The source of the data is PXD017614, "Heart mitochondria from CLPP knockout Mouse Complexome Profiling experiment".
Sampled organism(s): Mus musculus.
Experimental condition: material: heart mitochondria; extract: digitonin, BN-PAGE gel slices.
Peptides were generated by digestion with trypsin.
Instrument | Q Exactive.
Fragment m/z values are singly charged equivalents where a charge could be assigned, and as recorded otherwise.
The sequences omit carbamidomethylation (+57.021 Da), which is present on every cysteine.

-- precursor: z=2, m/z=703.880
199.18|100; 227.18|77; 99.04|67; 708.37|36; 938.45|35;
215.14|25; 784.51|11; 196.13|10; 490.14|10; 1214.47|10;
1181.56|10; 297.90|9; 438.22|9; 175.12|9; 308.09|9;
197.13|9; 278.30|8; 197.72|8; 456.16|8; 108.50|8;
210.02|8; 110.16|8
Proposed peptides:
* LLEITEGSEFLR 90%
Modifications: none | Theoretical neutral mass: 1405.7453 Da | Bond coverage: 4 of 11 | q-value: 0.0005
Peaks accounted for: y1 = 175.12; y6 = 708.37; y8 = 938.45; b2 = 227.18; a2 = 199.18; int. IT-H2O = 197.13; int. IT = 215.14